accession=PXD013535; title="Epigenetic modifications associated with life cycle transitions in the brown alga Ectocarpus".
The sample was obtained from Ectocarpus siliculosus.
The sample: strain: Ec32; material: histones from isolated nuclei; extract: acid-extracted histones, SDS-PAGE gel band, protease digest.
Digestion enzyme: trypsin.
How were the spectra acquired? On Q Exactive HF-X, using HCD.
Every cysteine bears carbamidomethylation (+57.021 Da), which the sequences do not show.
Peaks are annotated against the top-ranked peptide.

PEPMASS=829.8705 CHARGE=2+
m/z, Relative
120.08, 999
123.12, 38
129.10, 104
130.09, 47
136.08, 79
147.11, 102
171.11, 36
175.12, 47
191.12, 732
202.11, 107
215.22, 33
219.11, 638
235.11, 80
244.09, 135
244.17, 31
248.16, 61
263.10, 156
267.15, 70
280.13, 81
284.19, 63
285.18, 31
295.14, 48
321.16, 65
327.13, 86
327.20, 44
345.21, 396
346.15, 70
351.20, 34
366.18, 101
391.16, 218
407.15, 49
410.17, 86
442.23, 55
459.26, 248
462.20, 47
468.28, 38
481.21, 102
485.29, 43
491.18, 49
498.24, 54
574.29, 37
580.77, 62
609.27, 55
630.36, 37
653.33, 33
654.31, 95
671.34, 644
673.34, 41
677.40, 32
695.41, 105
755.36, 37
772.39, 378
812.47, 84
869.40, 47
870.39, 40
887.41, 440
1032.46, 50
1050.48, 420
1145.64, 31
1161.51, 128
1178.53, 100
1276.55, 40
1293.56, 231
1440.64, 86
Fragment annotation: 147.11 [y1]; 248.16 [y2]; 345.21 [y3]; 459.26 [y4]; 671.34 [y6]; 772.39 [y7]; 887.41 [y8]; 1050.48 [y9]; 1178.53 [y10]; 1293.56 [y11]; 1440.64 [y12]; 219.11 [b2]; 366.18 [b3]; 481.21 [b4]; 609.27 [b5]; 129.10 [y1-H2O]; 130.09 [y1-NH3]; 327.20 [y3-H2O]; 442.23 [y4-NH3]; 654.31 [y6-NH3]; 755.36 [y7-NH3]; 869.40 [y8-H2O]; 870.39 [y8-NH3]; 1032.46 [y9-H2O]; 1161.51 [y10-NH3]; 580.77 [y10-H2O^2]; 191.12 [a2]; 235.11 [int. FD-CO]; 244.09 [int. DQ]; 263.10 [int. FD]; 267.15 [int. FF-CO]; 295.14 [int. FF]; 327.13 [int. PDN]; 391.16 [int. FDQ]; 410.17 [int. FFD]; 120.08 [Imm-F]; 136.08 [Imm-Y]
Rank 1: AFFDQYDTPDNPTK
Estimated confidence: 0.99
Could also be: none close
PTMs: none
Theoretical neutral mass: 1657.7260 Da
Intensity explained: 85%
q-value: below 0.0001
From protein: ATP phosphoribosyltransferase (ATP-PRT, D8LII4)
Position in protein: 139-152
Organism: Ectocarpus siliculosus
Order not fixed by the main ion series: A1-F2, P9-D10